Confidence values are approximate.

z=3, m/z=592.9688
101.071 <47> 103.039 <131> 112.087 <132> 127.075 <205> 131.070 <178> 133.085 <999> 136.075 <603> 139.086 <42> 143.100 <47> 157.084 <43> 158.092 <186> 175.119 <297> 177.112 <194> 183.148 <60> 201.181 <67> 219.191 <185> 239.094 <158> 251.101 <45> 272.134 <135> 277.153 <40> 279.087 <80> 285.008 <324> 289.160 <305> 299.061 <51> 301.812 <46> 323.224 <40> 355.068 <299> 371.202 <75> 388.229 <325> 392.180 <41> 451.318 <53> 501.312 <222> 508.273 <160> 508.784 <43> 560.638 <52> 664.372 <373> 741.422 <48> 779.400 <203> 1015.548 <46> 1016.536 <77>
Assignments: [(112.087, "immonium R-NH3"), (136.075, "immonium Y"), (158.092, "y1-NH3"), (175.119, "y1"), (272.134, "y3-NH3"), (277.153, "YL internal"), (289.160, "y3"), (371.202, "y4-NH3"), (388.229, "y4"), (392.180, "LDY internal"), (501.312, "y5"), (508.273, "b7-H3PO4²⁺"), (664.372, "y6"), (779.400, "y7"), (1015.548, "b7-H3PO4")]
Proposed sequence: (+304.21)-RGS(+79.97)EALDYLVGGR, 0.99
Calculated monoisotopic mass: 1775.8874 Da | Precursor error: -1.6 ppm | Explained intensity: 47% | Stretches of unproven order: R1-L6

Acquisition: Material from Drosophila melanogaster was analysed. Sample details: material: male reproductive system (testis, accessory gland, ejaculatory duct, ejaculatory bulb); extract: TiO2 phosphopeptide enrichment; mixed conditions: Wolbachia wMel-infected and uninfected males, 3 replicates each. Enzyme used for proteolysis: trypsin. For these measurements the instrument was Q Exactive HF and fragmentation was done by HCD.